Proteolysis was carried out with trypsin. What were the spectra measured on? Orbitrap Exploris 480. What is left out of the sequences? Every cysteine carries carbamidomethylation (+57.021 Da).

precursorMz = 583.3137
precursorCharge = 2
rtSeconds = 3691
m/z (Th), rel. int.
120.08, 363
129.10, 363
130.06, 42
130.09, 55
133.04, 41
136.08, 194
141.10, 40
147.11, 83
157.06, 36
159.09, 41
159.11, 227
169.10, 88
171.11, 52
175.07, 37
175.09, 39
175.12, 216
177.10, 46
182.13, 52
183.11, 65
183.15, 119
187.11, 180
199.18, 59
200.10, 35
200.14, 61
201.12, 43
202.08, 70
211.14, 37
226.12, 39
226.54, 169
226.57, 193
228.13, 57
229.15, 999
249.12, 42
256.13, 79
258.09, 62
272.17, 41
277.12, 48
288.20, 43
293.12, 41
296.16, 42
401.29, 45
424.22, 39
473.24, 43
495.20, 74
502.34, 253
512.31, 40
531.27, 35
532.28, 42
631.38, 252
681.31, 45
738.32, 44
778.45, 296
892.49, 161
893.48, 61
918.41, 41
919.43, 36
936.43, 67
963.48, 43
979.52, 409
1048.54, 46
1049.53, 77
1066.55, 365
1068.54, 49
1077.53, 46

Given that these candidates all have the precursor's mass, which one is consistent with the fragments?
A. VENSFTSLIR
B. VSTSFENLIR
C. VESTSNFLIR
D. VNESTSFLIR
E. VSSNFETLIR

The answer is VSSNFETLIR, option E.

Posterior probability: 99%
Peaks accounted for: y1 at 175.12 | y2 at 288.20 | y3 at 401.29 | y4 at 502.34 | y5 at 631.38 | y6 at 778.45 | y7 at 892.49 | y8 at 979.52 | y9 at 1066.55 | b2 at 187.11 | y9-H2O at 1048.54 | y9-NH3 at 1049.53 | b2-H2O at 169.10 | b3-H2O at 256.13 | a2 at 159.11 | internal SS-H2O at 157.06 | internal SS at 175.07 | internal SN at 202.08 | internal FE-CO at 249.12 | internal FE at 277.12 | immonium F at 120.08